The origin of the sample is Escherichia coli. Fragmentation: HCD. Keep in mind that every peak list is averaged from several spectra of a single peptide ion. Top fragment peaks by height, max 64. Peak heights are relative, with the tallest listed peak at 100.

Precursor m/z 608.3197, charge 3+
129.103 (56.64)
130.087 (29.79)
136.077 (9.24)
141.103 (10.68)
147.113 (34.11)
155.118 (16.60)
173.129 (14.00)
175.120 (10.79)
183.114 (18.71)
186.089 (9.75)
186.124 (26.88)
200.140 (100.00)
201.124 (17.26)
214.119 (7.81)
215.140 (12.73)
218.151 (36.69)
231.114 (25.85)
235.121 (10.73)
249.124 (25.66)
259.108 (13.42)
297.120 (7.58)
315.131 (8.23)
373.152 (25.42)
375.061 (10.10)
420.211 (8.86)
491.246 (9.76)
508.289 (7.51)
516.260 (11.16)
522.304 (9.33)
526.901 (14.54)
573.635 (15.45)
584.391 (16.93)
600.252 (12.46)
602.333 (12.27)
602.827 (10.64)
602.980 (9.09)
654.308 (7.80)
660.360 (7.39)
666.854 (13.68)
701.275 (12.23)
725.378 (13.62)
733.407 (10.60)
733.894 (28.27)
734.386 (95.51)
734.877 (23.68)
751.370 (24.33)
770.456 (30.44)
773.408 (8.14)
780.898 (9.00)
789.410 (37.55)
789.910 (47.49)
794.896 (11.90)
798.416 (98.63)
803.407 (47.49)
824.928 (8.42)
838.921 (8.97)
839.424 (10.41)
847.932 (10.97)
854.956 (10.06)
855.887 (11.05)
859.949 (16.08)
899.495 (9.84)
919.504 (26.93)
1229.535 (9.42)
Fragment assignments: y_1 147.113; y_2 218.151; y_6 660.360; y_9(2+) 522.304; y_12(2+) 733.894; y_13(2+) 798.416; y_14(2+) 854.956; b_13(2+) 803.407; b_14(2+) 838.921; y_1-18 129.103; y_1-17 130.087; y_2-17 201.124; y_12-17(2+) 725.378; y_13-18(2+) 789.410; y_13-17(2+) 789.910; b_13-17(2+) 794.896; a_2 200.140; b_14(2+) 13C 839.424
Ranking:
  NIEFFEARRAELEAK - 99%
Mods: none; Formula: C81H127N23O25; Theoretical neutral mass: 1821.9373 Da; Intensity explained: 46%; Source protein: Large ribosomal subunit protein bL9 (rplI, P0A7R1); Position in protein: 43-57; Species: Escherichia coli; Order not fixed by the main ion series: F4-E6, A7-R9, A10-E13